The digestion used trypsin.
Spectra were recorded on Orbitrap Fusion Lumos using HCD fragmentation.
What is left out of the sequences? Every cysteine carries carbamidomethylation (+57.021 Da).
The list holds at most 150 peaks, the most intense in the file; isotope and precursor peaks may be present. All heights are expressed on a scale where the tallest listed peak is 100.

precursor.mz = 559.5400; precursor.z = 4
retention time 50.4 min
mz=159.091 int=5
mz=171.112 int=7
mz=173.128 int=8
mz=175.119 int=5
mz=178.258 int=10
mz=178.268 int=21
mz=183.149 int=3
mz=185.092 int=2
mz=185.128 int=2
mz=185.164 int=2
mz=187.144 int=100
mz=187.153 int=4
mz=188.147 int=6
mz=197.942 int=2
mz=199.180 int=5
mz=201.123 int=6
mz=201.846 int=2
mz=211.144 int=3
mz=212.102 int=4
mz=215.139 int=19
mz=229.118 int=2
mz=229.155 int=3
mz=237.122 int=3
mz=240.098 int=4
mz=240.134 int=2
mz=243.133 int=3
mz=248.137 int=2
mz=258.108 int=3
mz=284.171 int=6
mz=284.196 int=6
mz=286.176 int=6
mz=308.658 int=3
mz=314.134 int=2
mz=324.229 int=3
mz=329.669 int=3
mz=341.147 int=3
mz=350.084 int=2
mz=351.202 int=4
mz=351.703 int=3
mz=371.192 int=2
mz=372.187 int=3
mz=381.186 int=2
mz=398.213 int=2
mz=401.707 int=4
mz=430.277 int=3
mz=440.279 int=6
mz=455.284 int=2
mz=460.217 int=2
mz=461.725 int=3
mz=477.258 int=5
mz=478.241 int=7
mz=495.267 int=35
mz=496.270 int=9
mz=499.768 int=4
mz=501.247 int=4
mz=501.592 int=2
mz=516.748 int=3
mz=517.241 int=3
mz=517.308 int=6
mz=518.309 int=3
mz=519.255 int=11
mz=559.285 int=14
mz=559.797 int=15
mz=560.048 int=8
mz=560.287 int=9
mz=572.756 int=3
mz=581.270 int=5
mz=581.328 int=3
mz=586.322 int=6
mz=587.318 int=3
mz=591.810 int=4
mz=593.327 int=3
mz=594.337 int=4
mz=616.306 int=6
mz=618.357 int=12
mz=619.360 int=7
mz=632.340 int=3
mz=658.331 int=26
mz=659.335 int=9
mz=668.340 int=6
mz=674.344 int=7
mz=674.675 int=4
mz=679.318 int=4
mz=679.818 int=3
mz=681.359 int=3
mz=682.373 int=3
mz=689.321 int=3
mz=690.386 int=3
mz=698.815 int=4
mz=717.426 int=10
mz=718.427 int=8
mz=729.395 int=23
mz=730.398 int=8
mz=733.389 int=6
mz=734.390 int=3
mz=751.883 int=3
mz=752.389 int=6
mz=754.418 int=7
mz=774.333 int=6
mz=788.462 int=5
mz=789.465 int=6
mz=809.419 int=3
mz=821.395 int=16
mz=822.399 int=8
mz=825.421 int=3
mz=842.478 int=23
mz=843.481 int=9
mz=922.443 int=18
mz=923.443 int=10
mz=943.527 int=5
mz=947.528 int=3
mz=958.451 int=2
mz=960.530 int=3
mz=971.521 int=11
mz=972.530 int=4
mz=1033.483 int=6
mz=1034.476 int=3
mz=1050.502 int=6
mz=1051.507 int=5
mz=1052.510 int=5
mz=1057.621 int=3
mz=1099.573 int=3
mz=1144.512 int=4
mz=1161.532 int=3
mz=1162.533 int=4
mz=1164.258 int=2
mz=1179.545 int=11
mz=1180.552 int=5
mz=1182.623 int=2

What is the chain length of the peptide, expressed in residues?
A total of 19 residues.

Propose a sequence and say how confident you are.
TLGGEKFPLIEQTYYPNHK (99%)

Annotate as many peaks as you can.
y2 at 284.171; y3 at 398.213; y4 at 495.267; y4(2+) at 248.137; y5 at 658.331; y5(2+) at 329.669; y6 at 821.395; y7 at 922.443; y7(2+) at 461.725; y8 at 1050.502; y9 at 1179.545; y12(2+) at 751.883; y12(3+) at 501.592; y13(2+) at 825.421; y17(3+) at 674.344; b2 at 215.139; b6 at 586.322; b7 at 733.389; b9 at 943.527; b11(2+) at 593.327; y3-17 at 381.186; y4-18 at 477.258; y4-17 at 478.241; y8-17 at 1033.483; y8-18(2+) at 516.748; y8-17(2+) at 517.241; y9-18 at 1161.532; y9-18(2+) at 581.270; a2 at 187.144; int(LG) at 171.112; int(PL-28) at 183.149; int(PL) at 211.144; int(PN) at 212.102; int(EQ-18) at 240.098; int(IE) at 243.133; int(EQ) at 258.108; int(PLI) at 324.229; int(IEQ) at 371.192; int(GGEK) at 372.187; int(PLIEQ) at 581.328; int(PLIEQT) at 682.373; a2 iso1 at 188.147; y4 iso1 at 496.270; y5 iso1 at 659.335; y17(3+) iso1 at 674.675; b7 iso1 at 734.390; y6 iso1 at 822.399; y7 iso1 at 923.443; y8 iso1 at 1051.507; y8 iso2 at 1052.510; y9-18 iso1 at 1162.533; y9 iso1 at 1180.552
Likely also present: TVEEAENIAVTSGVVR (3+, m/z 558.63): y1 at 175.119; b2 at 201.123; y4 at 430.277; y5 at 517.308; y6 at 618.357; y7 at 717.426; y8 at 788.462